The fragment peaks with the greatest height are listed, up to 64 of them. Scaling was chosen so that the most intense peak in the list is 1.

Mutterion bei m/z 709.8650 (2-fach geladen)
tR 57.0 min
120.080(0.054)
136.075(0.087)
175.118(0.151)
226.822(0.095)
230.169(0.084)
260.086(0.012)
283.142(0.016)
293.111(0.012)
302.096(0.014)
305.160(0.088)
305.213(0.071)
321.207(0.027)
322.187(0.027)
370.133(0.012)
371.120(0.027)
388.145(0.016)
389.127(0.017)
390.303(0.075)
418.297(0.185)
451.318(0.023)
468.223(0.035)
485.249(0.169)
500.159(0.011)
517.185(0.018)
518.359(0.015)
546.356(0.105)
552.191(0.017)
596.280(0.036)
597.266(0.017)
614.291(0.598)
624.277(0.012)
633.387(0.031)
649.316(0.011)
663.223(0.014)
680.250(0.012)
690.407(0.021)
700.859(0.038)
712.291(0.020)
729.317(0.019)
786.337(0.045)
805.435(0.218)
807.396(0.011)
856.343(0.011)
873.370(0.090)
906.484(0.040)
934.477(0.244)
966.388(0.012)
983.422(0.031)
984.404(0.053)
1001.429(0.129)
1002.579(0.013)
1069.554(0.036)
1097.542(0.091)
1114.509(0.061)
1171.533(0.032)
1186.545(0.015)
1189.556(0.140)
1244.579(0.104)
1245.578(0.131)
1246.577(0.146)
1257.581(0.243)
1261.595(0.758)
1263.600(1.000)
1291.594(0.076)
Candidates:
* (tmtpro)-LQSGDEYFR, 99%
Theoretical neutral mass: 1417.7162 Da
Explained intensity: 48%
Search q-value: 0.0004
Order taken from the database: none
Interpreted peaks:
120.080  imm. F
136.075  imm. Y
175.118  y1
260.086  SGD internal
293.111  EY internal
302.096  GDE internal
305.160  y2-NH3
305.213  intact tag
322.187  y2
388.145  QSGD internal
389.127  SGDE internal
390.303  a1
418.297  b1
468.223  y3-NH3
485.249  y3
518.359  a2
546.356  b2
596.280  y4-H2O
597.266  y4-NH3
614.291  y4
633.387  b3
690.407  b4
700.859  precursor-H2O²⁺
712.291  y5-NH3
729.317  y5
786.337  y6
805.435  b5
856.343  y7-NH3
873.370  y7
906.484  a6
934.477  b6
983.422  y8-H2O
984.404  y8-NH3
1001.429  y8
1097.542  b7

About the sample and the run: Enzyme used for proteolysis: trypsin. The instrument in this experiment was Orbitrap Fusion Lumos.